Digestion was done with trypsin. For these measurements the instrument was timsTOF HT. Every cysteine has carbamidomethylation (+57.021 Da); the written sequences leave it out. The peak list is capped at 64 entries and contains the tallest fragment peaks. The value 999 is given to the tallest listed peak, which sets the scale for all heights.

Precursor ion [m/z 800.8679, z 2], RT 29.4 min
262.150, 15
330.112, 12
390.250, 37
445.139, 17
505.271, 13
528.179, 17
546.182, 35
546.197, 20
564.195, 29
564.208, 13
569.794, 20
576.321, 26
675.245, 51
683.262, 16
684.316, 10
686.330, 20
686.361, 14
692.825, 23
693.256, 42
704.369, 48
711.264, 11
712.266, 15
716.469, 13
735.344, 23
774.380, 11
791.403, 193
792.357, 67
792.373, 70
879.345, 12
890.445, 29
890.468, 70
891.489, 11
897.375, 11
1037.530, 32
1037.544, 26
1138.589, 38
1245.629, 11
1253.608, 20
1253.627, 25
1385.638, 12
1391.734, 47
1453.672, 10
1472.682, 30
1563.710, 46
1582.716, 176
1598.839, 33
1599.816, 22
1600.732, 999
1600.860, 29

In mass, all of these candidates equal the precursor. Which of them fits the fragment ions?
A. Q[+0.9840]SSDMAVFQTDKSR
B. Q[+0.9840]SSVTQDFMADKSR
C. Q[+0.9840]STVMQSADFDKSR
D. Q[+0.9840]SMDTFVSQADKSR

Option D, Q[+0.9840]SMDTFVSQADKSR.

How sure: 0.98
Ions assigned: 262.150: y2, 390.250: y3, 505.271: y4, 576.321: y5, 704.369: y6, 791.403: y7, 890.468: y8, 1037.544: y9, 1138.589: y10, 569.794: y10 2+, 1253.608: y11, 692.825: y12 2+, 564.195: b5, 711.264: b6, 897.375: b8, 686.361: y6-H2O, 774.380: y7-NH3, 684.316: y12-NH3 2+, 1453.672: y13-H2O, 330.112: b3-H2O, 445.139: b4-H2O, 546.182: b5-H2O, 693.256: b6-H2O, 879.345: b8-H2O, 792.357: precursor-NH3 2+, 1600.732: precursor